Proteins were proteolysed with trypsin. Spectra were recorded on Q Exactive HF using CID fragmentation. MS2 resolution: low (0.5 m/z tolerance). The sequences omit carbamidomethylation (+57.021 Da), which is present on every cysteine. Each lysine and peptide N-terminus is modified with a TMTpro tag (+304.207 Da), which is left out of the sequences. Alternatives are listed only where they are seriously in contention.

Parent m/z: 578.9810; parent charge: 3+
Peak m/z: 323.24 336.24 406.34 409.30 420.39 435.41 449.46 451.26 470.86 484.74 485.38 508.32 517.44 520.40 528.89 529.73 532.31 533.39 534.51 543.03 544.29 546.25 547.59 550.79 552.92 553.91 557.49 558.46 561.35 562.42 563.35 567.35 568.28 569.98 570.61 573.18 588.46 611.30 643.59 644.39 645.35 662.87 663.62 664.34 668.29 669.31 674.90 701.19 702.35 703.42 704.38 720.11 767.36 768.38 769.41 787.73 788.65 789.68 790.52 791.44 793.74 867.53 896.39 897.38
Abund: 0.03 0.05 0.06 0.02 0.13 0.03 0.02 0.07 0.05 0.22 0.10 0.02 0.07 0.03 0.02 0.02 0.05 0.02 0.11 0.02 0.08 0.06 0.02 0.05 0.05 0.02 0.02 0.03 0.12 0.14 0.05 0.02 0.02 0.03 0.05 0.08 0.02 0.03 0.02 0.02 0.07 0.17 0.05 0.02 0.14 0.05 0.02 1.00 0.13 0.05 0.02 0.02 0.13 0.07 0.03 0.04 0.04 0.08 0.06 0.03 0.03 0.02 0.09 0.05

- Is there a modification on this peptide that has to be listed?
  Negative.

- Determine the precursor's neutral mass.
  By the relation M = (m/z − 1.00728) × 3, M is 1733.921 Da.

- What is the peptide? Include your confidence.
  GAVLGHEVGYCIR - firm

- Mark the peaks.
  b6²⁺ = 420.39, b7²⁺ = 484.74, b3 = 532.31, b3 isotope = 533.39, b8²⁺ = 534.51, y4 = 611.30, b4 = 645.35, y5 = 668.29, y5 isotope = 669.31, y6 = 767.36, y6 isotope = 768.38, y7 = 896.39, y7 isotope = 897.38

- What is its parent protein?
  Probable ATP-dependent RNA helicase DHX35 (DHX35, Q9H5Z1), residues 125 to 137.

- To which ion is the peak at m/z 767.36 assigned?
  The ion y6 gives the peak at m/z 767.36; it corresponds to the last 6 residues (VGYCIR), charge 1+.

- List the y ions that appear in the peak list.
  y4, y5, y6 and y7.